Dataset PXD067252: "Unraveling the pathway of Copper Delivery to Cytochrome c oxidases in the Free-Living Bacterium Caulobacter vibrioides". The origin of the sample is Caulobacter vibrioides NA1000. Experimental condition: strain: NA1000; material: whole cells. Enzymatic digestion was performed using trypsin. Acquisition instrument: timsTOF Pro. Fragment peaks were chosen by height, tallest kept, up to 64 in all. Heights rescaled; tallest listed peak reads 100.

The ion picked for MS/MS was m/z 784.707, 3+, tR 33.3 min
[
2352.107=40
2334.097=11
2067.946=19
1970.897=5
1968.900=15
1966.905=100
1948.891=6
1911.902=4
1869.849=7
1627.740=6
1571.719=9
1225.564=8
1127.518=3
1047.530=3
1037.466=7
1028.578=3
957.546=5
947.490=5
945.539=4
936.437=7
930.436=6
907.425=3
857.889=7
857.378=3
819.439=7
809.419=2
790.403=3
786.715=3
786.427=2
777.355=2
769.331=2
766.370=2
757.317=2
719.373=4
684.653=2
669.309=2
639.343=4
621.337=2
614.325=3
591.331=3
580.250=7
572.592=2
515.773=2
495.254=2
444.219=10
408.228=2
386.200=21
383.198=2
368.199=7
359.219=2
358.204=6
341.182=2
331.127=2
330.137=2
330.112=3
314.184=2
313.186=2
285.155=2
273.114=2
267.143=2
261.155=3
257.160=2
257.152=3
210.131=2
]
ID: GGGLTPGVSLHFAHC(+57.02)C(+57.02)SAVPGDR (prob. 0.90)
Modified residues: carbamidomethylation on C15 and carbamidomethylation on C16
Chemical formula: C99H154N32O31S2
Intensity explained: 46%
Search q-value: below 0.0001
Protein match: GTP pyrophosphokinase rsh (spoT, A0A0H3C9W6)
Observed mass: 2351.099 Da
Order not shown by the fragments: G1-L4, G7-V8, S9-L10, H11-S17, A18-V19, P20-R23
Assigned peaks: y4 444.219; y6 614.325; y13(2+) 757.317; y15(2+) 857.378; y17 1869.849; y18 1966.905; y19 2067.946; b4 285.155; b5 386.200; b8 639.343; y2-NH3 273.114; y3-NH3 330.137; y18-H2O 1948.891; b4-H2O 267.143; b5-H2O 368.199; b8-H2O 621.337; a4 257.160; int(PGVS) 341.182